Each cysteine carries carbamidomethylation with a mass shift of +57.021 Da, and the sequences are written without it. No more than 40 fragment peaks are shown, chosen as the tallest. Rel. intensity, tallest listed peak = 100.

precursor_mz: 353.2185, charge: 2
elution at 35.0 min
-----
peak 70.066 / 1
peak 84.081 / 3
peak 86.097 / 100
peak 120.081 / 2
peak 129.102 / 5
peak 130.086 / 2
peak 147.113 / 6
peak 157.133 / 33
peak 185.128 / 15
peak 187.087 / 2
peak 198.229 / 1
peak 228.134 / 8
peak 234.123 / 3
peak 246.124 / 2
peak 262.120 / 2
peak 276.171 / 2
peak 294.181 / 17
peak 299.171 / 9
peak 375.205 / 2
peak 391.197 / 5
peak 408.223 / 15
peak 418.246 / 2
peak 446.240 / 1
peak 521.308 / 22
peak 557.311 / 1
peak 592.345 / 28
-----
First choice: ALAGVFK
Est. probability: 80%
Measured neutral mass: 704.422 Da
Marked peaks:
86.10,immonium L/I
157.13,a2
521.31,y5
294.18,y2
185.13,b2
228.13,internal-AGV
147.11,y1
129.10,y1-18
84.08,immonium K-17
276.17,y2-18
120.08,immonium F
375.21,internal-AGVF
130.09,y1-17

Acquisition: Taxon: Sordaria macrospora. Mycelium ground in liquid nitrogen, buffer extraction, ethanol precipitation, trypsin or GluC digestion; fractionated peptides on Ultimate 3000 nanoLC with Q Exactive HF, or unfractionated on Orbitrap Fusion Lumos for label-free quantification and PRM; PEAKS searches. Experimental condition: strain: R19027 (wild type); genotype: wild type; genome: PRJNA391581; material: mycelium; time: 7 days; medium: BMM liquid medium; method: trypsin digestion, pH 8. Protein digestion was performed with trypsin.